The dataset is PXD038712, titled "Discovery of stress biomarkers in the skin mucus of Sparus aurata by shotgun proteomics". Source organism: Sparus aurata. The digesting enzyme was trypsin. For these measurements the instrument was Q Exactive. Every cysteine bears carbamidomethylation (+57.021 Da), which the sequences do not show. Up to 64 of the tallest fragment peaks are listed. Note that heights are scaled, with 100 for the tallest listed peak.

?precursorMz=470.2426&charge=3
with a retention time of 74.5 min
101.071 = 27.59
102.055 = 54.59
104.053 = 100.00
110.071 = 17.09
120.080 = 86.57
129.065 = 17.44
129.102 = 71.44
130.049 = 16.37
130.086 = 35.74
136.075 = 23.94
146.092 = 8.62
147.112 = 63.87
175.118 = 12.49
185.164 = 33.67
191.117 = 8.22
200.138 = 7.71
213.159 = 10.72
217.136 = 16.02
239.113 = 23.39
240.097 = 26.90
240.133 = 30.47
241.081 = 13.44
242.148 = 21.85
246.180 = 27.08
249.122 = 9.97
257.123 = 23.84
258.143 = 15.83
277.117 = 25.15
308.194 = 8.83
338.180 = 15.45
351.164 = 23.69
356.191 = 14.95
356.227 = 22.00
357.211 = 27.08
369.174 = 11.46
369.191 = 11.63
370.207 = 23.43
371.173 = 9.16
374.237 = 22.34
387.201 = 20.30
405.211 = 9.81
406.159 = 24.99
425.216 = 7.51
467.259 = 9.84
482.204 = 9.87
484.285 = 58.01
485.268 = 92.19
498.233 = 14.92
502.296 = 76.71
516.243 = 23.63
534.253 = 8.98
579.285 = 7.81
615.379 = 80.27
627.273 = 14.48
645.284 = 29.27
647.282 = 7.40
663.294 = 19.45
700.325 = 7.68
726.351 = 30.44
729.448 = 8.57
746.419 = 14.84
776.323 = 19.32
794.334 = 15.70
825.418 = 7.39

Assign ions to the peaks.
| m/z | ion |
|---|---|
| 147.112 | y1 +K |
| 246.180 | y2 +V |
| 374.237 | y3 +Q |
| 502.296 | y4 +Q |
| 615.379 | y5 +I |
| 308.194 | y5++ |
| 746.419 | y6 +M |
| 258.143 | b2 +EK |
| 405.211 | b3 +F |
| 534.253 | b4 +E |
| 663.294 | b5 +E |
| 794.334 | b6 +M |
| 129.102 | y1-H2O |
| 130.086 | y1-NH3 |
| 356.227 | y3-H2O |
| 357.211 | y3-NH3 |
| 484.285 | y4-H2O |
| 485.268 | y4-NH3 |
| 240.133 | b2-H2O |
| 387.201 | b3-H2O |
| 516.243 | b4-H2O |
| 645.284 | b5-H2O |
| 776.323 | b6-H2O |
| 102.055 | a1 |
| 242.148 | IQ internal |
| 249.122 | FE-CO internal |
| 257.123 | QQ internal |
| 277.117 | FE internal |
| 356.191 | QQV internal |
| 370.207 | IQQ internal |
| 406.159 | FEE internal |
| 101.071 | Q immonium |
| 104.053 | M immonium |
| 120.080 | F immonium |

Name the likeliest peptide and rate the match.
1. EKFEEMIQQVK (confidence 99%)

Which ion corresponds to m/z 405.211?
m/z 405.211 is b3: the first 3 residues (EKF), charge 1+.